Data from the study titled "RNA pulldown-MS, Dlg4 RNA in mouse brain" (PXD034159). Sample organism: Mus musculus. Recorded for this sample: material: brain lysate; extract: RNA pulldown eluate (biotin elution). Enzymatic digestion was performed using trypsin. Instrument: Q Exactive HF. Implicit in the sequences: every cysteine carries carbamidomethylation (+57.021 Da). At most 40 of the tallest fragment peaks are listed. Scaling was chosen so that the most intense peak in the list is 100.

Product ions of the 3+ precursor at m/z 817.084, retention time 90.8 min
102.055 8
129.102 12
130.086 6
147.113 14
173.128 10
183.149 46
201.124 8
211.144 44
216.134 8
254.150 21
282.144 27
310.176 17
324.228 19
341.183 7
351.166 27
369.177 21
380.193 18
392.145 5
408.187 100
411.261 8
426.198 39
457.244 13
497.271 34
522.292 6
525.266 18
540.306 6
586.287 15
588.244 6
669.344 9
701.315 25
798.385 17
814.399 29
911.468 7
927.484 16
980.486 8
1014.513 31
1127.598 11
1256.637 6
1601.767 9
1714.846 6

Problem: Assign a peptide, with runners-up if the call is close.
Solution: [-17.0265]-QGLSGVPILSEEELSLLDEFYK (99%)

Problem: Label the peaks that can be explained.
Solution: {"Imm-E": 102.055, "y1-H2O": 129.102, "y1-NH3": 130.086, "y1": 147.113, "internal-LS-CO": 173.128, "internal-PI-CO": 183.149, "internal-LS": 201.124, "internal-PI": 211.144, "a3": 254.150, "b3": 282.144, "y2": 310.176, "internal-PIL": 324.228, "a4": 341.183, "b4": 369.177, "internal-DEF": 392.145, "b5-H2O": 408.187, "internal-PILS": 411.261, "b5": 426.198, "y3": 457.244, "a6": 497.271, "b6": 525.266, "internal-PILSE": 540.306, "y4": 586.287, "internal-PILSEE": 669.344, "y5": 701.315, "y6": 814.399, "y7": 927.484, "y8": 1014.513, "y9": 1127.598, "y10": 1256.637, "y13": 1601.767, "y14": 1714.846}

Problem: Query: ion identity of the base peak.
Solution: The peak at m/z 408.187 is the ion b5-H2O, which here means the first 5 residues (QGLSG), charge 1+ after loss of water.

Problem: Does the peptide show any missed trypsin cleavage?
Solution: Missed sites: 0.

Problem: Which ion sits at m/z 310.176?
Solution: That peak, m/z 310.176, is y2: the last 2 residues (YK), charge 1+.

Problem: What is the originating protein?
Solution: Caprin-1 (Caprin1, Q60865), residues 168 to 189.